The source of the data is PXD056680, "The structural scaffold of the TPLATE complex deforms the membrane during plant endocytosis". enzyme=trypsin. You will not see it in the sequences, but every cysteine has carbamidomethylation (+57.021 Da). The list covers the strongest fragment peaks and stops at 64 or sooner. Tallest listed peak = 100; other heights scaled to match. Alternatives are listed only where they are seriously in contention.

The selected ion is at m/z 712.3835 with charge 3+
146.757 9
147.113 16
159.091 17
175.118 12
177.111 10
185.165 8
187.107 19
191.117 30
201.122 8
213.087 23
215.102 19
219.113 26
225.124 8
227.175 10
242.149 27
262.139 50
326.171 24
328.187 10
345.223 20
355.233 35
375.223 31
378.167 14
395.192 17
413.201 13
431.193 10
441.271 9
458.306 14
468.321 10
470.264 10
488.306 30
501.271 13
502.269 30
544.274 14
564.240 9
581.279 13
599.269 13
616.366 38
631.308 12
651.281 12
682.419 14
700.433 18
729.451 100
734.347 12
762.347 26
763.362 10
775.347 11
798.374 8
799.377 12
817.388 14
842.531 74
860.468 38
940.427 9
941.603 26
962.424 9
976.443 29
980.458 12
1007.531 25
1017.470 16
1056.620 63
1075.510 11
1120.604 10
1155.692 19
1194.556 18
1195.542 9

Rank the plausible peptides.
FAPDLSWYVDVILQLIDK, probability 0.99

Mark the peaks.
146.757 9 unknown
147.113 16 y1
159.091 17 imm W
175.118 12 unknown
177.111 10 unknown
185.165 8 unknown
187.107 19 int(VD-CO)
191.117 30 a2
201.122 8 int(LS)
213.087 23 int(PD)
215.102 19 int(VD)
219.113 26 b2
225.124 8 unknown
227.175 10 int(IL)
242.149 27 int(LQ)
262.139 50 y2
326.171 24 int(PDL)
328.187 10 int(DVI)
345.223 20 unknown
355.233 35 int(ILQ)
375.223 31 y3
378.167 14 int(YVD)
395.192 17 unknown
413.201 13 int(PDLS)
431.193 10 b4
441.271 9 int(DVIL)
458.306 14 unknown
468.321 10 int(ILQL)
470.264 10 unknown
488.306 30 y4
501.271 13 unknown
502.269 30 unknown
544.274 14 b5
564.240 9 int(WYVD)
581.279 13 unknown
599.269 13 unknown
616.366 38 y5
631.308 12 b6
651.281 12 unknown
682.419 14 unknown
700.433 18 unknown
729.451 100 y6
734.347 12 unknown
762.347 26 int(PDLSWY)
763.362 10 unknown
775.347 11 unknown
798.374 8 unknown
799.377 12 b7-H2O
817.388 14 b7
842.531 74 y7
860.468 38 unknown
940.427 9 unknown
941.603 26 y8
962.424 9 unknown
976.443 29 unknown
980.458 12 b8
1007.531 25 unknown
1017.470 16 unknown
1056.620 63 y9
1075.510 11 unknown
1120.604 10 unknown
1155.692 19 y10
1194.556 18 b10
1195.542 9 unknown
Probably mixed in: MMAAQEILELFCELIAVR/3 at m/z 713.03, with 175.118 = y1; 345.223 = y3; 458.306 = y4; 700.433 = y6; 775.347 = b7; 860.468 = y7; 1007.531 = y8; 1017.470 = b9